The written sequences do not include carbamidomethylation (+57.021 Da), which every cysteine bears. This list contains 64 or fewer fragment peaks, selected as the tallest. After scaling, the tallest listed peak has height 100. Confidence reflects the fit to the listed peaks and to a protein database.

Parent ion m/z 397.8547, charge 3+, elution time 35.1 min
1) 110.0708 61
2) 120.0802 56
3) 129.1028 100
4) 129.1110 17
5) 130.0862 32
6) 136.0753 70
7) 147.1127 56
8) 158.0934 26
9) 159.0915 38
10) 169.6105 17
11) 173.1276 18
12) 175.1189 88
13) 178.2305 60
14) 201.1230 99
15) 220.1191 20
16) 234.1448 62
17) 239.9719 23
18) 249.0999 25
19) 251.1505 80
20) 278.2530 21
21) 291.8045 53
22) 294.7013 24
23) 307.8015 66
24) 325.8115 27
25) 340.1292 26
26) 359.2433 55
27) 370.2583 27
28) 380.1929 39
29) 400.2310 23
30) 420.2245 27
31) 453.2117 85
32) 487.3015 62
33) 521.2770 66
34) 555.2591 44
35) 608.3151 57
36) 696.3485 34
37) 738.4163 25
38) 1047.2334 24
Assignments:
y1 147.1127
y2 234.1448
y3 420.2245
y4 521.2770
b2 251.1505
b4 453.2117
y1-H2O 129.1028
y1-NH3 130.0862
Imm-H 110.0708
Imm-W 159.0915
Interpretation: LHSDMSTWSK [near certain, 99%]
Precursor error: +2.7 ppm; Explained intensity: 35%; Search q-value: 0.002; Observed mass: 1190.542 Da; Order not fixed by the main ion series: L1-H2, S3-D4, M5-S6

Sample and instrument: Protease used: trypsin. Mass spectrometer Orbitrap Fusion Lumos, fragmentation HCD.